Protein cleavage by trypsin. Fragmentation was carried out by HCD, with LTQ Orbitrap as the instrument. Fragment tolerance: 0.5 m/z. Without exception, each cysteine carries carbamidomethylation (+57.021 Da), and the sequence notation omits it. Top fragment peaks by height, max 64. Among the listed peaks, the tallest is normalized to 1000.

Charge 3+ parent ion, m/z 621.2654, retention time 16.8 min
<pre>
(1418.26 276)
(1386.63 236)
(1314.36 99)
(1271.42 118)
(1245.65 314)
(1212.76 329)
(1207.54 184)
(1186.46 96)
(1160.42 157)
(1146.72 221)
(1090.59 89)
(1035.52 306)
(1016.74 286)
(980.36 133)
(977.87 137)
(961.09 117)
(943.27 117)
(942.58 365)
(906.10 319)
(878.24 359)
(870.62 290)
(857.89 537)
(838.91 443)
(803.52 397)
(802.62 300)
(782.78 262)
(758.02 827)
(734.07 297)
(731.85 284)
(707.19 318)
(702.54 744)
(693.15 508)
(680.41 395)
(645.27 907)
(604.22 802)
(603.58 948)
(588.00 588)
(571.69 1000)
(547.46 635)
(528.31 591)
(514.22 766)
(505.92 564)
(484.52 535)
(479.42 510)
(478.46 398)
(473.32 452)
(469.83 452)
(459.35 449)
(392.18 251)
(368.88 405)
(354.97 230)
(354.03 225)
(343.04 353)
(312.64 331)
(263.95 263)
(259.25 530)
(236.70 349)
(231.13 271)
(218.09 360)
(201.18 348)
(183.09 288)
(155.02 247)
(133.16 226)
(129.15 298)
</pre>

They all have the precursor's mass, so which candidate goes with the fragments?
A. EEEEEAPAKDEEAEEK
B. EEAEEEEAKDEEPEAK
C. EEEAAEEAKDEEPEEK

EEAEEEEAKDEEPEAK (B).

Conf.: high
Annotation:
- y2, 218.09
- y8++, 473.32
- y9, 1016.74
- y14++, 802.62
- b2, 259.25
- b10, 1160.42
- b11++, 645.27
- y1-H2O, 129.15
- y12-NH3, 1386.63
- a2, 231.13
- b4 or b8++, 459.35
- y6 or y12++, 702.54